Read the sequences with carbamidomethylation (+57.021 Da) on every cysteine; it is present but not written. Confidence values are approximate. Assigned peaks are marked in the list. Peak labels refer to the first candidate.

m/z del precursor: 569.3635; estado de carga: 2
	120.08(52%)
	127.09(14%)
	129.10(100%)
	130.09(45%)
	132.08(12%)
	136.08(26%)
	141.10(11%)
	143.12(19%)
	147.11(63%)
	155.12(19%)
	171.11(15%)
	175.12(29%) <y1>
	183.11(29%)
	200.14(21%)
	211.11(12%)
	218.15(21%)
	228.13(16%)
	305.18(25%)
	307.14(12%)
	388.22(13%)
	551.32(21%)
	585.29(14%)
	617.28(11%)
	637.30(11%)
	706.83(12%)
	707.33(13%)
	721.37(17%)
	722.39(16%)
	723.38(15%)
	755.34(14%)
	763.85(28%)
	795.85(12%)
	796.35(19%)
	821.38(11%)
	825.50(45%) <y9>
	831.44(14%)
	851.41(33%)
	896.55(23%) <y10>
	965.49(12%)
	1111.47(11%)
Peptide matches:
- KLAPAVIVGGGR, 0.90
Precursor error: +8.3 ppm
Measured neutral mass: 1136.712 Da
Order not shown by the fragments: K1-L2, P4-G11

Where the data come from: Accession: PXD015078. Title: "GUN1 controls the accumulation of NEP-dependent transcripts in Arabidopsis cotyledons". The sample under study is from Arabidopsis thaliana. Sample details: strain: Col-0; genotype: wild type; material: seedlings (cotyledons); treatment: none (no lincomycin); time: 6 days after sowing; extract: soluble protein fraction. The digest was prepared with trypsin. The data come from Q Exactive.